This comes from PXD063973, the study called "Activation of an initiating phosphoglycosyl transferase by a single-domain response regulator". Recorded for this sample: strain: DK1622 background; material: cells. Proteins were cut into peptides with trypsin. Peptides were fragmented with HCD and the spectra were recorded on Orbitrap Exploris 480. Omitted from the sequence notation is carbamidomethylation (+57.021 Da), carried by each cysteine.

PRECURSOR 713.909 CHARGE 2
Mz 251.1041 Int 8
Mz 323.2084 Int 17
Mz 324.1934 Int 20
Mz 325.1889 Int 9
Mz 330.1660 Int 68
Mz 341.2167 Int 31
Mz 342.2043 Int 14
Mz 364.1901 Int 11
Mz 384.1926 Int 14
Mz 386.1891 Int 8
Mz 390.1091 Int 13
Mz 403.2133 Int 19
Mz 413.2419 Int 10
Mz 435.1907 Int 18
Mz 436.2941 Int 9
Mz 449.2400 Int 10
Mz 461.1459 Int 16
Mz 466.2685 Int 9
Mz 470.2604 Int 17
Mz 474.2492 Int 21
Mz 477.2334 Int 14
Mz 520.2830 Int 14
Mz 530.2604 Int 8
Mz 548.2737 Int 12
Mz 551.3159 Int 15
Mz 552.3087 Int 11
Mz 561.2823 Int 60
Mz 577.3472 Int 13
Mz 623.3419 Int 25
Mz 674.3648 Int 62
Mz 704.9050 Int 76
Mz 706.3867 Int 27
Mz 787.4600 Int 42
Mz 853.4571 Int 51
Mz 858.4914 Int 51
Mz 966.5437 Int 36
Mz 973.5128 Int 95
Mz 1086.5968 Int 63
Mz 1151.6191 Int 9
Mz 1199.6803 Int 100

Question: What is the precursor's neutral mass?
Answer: The m/z less the proton mass (1.00728), all multiplied by 2, is 1425.803 Da.

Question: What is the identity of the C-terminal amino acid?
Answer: R = arginine.

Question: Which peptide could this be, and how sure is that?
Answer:
#1 QVLLDALISAPMR: 0.99

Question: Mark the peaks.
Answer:
mz,ion
1199.6803,y11
973.5128,y9
704.9050,prec-H2O^2+
1086.5968,y10
674.3648,y6
561.2823,y5
858.4914,y8
341.2167,b3
623.3419,b6-NH3
474.2492,y4
324.1934,b3-NH3
403.2133,y3
323.2084,b3-H2O
551.3159,b5-H2O
342.2043,int LLD
552.3087,b5-NH3
413.2419,int LLDA
436.2941,b4-H2O
386.1891,y3-NH3

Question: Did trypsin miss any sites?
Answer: It has none.